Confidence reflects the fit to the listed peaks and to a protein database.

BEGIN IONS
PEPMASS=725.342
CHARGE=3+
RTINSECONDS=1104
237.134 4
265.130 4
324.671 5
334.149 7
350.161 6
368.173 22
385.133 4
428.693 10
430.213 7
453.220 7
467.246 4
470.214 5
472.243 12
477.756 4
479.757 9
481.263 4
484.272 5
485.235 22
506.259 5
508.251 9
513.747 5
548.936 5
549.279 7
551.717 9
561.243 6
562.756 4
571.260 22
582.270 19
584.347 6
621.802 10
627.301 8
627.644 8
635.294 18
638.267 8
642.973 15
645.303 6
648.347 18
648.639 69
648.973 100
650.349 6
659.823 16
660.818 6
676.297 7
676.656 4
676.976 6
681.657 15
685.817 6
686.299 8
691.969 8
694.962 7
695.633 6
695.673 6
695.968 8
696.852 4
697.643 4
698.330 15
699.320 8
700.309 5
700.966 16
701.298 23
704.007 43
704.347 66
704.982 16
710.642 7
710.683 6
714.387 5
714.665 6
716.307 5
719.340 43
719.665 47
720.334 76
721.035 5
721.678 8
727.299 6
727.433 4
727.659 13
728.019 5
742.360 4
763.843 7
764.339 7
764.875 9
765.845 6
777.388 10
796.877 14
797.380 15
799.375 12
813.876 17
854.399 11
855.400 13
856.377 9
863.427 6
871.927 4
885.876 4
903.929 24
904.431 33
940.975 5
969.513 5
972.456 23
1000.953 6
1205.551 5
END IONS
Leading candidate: MVHVDHHLGDQQEVM(+15.99)LNR - near certain
Mods: oxidation on M15
Elemental formula: C90H144N30O29S2
Observed mass: 2173.004 Da
Ion assignments: 350.161 b3-H2O | 368.173 b3 | 428.693 b7^2+ | 453.220 y7^2+ | 467.246 b4 | 485.235 b8^2+ | 508.251 y8-H2O^2+ | 513.747 b9^2+ | 549.279 y4 | 571.260 b10^2+ | 582.270 b5 | 584.347 y5-CH4SO | 635.294 b11^2+ | 648.347 y5 | 648.639 y16^3+ | 648.973 y16^3+ isotope | 659.823 y11^2+ | 699.320 b12^2+ | 704.007 prec-CH4SO^3+ | 704.347 prec-CH4SO^3+ isotope | 719.340 b6 | 719.665 prec-NH3^3+ | 763.843 b13^2+ | 764.339 b13^2+ isotope | 777.388 y6 | 796.877 y13^2+ | 797.380 y13^2+ isotope | 854.399 y14^2+ | 856.377 b7 | 871.927 y15-CH4SO^2+ | 903.929 y15^2+ | 904.431 y15^2+ isotope | 969.513 y8-CH4SO | 972.456 y16^2+ | 1205.551 y10

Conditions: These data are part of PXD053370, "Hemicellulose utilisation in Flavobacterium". Sample organism: Flavobacterium sp. F52. Sample details: strain: DSM2064 (UW101); material: whole cells; medium: minimal A medium with glucose. Enzymatic digestion was performed using trypsin. The peptides were measured on Orbitrap Fusion.